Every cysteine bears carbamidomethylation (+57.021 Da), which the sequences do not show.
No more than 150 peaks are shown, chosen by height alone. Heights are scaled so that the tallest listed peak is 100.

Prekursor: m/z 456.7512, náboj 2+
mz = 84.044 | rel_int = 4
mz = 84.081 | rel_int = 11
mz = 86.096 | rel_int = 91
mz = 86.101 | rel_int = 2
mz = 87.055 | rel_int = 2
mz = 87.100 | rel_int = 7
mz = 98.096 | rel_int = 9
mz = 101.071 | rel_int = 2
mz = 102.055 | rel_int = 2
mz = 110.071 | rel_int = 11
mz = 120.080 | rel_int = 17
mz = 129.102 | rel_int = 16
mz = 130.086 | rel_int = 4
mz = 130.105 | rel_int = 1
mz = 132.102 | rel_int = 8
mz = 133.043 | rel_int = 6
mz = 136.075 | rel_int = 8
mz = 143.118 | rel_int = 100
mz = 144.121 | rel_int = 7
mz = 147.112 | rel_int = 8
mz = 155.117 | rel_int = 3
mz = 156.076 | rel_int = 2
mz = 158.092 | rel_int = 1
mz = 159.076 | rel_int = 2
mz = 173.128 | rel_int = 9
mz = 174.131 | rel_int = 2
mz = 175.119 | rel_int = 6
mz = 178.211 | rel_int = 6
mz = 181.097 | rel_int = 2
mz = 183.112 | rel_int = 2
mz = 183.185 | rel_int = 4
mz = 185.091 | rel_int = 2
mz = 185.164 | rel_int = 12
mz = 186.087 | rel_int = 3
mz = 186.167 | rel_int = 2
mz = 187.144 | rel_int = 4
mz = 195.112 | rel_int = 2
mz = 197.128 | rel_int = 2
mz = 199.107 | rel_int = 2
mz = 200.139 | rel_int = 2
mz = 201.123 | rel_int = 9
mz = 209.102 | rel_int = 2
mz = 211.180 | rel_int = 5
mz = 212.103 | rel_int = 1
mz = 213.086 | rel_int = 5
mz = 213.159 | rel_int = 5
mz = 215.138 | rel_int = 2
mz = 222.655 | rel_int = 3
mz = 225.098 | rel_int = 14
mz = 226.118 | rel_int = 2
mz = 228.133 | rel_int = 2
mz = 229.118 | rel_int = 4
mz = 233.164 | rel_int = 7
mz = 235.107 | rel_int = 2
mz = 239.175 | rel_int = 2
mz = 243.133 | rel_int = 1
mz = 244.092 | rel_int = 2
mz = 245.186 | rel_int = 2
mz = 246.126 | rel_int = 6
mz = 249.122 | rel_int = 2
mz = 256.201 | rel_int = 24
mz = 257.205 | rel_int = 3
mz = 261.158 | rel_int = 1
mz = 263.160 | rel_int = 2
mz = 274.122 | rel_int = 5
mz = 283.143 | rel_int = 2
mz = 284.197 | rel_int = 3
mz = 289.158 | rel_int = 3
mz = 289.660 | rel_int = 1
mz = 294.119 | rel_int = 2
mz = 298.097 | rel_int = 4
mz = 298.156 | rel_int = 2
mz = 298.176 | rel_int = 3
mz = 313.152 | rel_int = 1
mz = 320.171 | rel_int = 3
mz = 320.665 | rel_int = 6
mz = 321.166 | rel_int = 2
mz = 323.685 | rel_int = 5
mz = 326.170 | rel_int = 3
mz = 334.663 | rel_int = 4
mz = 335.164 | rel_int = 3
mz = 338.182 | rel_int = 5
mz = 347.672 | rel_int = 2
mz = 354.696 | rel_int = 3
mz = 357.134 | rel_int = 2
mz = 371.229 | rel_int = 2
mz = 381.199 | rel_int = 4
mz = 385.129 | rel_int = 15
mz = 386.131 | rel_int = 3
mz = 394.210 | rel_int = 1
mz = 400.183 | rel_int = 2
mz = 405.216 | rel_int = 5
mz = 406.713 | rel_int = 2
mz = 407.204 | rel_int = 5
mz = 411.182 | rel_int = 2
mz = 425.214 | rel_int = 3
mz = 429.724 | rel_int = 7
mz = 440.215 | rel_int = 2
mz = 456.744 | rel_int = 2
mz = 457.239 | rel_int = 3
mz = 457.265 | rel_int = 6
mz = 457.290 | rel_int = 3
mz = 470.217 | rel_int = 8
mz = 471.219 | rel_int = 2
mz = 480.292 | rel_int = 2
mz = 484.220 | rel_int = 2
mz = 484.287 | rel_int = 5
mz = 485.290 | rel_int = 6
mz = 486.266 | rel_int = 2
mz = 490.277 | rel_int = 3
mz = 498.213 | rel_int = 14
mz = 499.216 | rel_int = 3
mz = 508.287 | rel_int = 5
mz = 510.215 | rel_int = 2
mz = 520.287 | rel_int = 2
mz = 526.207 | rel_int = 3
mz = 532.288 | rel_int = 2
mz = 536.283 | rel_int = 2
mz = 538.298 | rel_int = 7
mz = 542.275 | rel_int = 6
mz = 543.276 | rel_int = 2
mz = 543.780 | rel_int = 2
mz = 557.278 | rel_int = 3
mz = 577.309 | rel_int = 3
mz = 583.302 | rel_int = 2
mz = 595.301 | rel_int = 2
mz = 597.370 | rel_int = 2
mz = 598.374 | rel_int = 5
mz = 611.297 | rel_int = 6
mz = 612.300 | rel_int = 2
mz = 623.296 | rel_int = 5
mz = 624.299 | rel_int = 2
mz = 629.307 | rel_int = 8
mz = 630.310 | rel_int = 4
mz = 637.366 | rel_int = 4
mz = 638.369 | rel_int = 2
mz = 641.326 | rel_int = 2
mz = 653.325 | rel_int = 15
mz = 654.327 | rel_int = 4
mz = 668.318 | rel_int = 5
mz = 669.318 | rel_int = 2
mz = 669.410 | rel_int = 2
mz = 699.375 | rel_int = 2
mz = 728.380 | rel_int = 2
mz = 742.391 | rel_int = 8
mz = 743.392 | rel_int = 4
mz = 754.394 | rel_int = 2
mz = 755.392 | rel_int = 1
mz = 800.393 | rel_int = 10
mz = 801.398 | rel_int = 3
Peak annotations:
84.081  imm(K-NH3)
86.096  imm(L/I)
87.100  imm(L/I) isotope
120.080  imm(F)
136.075  imm(Y)
143.118  a(1)
144.121  a(1) isotope
158.092  y(1)-NH3
175.119  y(1)
256.201  a(2)
257.205  a(2) isotope
284.197  b(2)
371.229  b(3)
542.275  y(4)
543.276  y(4) isotope
611.297  y(5)-H2O
612.300  y(5)-H2O isotope
629.307  y(5)
630.310  y(5) isotope
742.391  y(6)
743.392  y(6) isotope
Proposed sequence: [Acetyl]-KLSYFGR (probable)
Molecular formula: C43H65N11O11
Error: +1.5 ppm
Matched intensity: 39%
Cleavages seen: 4 of 6
Precursor neutral mass: 911.488 Da
Residues the ladder does not order: Y4-G6

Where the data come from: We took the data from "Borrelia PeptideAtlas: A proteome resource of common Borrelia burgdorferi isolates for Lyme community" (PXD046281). The sample analysed here came from Borreliella burgdorferi. Sample conditions: run type: fraction series; strain: B31-5A4; extract: total proteome, high pH reversed-phase fractionation; fraction: fraction 5.